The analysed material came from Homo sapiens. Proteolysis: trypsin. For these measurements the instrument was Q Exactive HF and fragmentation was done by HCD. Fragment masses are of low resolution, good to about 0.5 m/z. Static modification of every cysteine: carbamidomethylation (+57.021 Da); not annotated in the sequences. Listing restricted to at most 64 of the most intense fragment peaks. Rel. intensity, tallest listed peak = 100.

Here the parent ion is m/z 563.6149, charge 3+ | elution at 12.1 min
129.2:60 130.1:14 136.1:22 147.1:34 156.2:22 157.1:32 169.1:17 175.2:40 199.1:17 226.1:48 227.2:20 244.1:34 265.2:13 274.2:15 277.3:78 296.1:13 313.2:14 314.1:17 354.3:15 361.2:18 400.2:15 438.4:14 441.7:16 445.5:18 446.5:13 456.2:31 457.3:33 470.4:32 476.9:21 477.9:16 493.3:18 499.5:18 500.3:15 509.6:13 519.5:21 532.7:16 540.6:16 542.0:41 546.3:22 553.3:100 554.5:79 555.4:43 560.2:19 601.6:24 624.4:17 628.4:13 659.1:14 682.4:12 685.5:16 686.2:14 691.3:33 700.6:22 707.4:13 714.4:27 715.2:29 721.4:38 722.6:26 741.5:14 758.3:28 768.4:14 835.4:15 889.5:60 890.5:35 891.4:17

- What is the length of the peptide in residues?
  The peptide has 17 residues.

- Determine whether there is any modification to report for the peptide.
  No modification to report.

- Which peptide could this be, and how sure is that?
  SSSPESPKPAPAPGSHR, firm

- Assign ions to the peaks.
  - 147.1: a2
- 157.1: y1-H2O or b2-H2O
- 175.2: y1
- 244.1: b3-H2O
- 277.3: y5++
- 361.2: y7++
- 445.5: y9++
- 456.2: y4
- 509.6: y10++
- 553.3: y5
- 601.6: y12++
- 624.4: y6
- 714.4: y14++
- 721.4: y7
- 758.3: y15++ or b16++
- 889.5: y9
- 890.5: y9 isotope

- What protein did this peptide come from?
  Serine/arginine repetitive matrix protein 2 (SRRM2, Q9UQ35), residues 435 to 451.